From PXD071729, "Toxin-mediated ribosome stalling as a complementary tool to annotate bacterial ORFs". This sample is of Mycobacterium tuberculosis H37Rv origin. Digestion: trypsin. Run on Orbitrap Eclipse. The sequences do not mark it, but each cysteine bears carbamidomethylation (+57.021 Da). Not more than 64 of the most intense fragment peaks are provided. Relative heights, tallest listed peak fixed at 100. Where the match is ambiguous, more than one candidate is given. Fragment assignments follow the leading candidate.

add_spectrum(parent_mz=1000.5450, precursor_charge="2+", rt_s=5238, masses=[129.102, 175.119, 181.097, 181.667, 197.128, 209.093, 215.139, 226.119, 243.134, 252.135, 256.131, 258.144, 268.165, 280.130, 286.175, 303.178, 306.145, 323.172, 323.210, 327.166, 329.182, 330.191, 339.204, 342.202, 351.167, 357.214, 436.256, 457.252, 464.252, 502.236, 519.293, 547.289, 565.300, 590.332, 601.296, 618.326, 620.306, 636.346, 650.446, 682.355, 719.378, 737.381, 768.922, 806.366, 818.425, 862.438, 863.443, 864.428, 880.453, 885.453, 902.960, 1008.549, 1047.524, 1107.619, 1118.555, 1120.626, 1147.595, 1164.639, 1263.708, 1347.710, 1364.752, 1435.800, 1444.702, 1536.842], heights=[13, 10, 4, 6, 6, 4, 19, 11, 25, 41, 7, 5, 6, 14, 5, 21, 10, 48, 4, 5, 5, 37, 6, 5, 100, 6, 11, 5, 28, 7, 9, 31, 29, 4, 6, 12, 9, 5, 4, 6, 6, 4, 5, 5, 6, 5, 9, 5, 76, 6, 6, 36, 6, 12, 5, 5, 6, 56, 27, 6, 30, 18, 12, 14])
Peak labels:
| m/z | ion |
|---|---|
| 175.119 | y1 |
| 519.293 | y5 |
| 682.355 | y6 |
| 880.453 | y8 |
| 1008.549 | y9 |
| 1107.619 | y10 |
| 1164.639 | y11 |
| 1263.708 | y12 |
| 1364.752 | y13 |
| 1435.800 | y14 |
| 1536.842 | y15 |
| 768.922 | y15++ |
| 209.093 | b2 |
| 280.130 | b3 |
| 351.167 | b4 |
| 464.252 | b5 |
| 565.300 | b6 |
| 737.381 | b8 |
| 862.438 | y8-H2O |
| 547.289 | b6-H2O |
| 618.326 | b7-H2O |
| 719.378 | b8-H2O |
| 181.097 | a2 |
| 252.135 | a3 |
| 323.172 | a4 |
| 436.256 | a5 |
| 197.128 | LT-H2O internal |
| 215.139 | LT internal |
| 258.144 | TVG internal |
| 268.165 | ALT-H2O internal |
| 286.175 | ALT internal |
| 329.182 | ATVG internal |
| 357.214 | AALT internal |
Proposed peptides:
1. (-17.03)-QPAALTATVGVKPTYGTVSR (prob. 99%)
Modified residues: cyclisation to pyroglutamate on the N-terminus
Molecular formula: C89H146N24O28
Precursor error: +0.8 ppm
Cleavages seen: 14 of 19
Species: Mycobacterium tuberculosis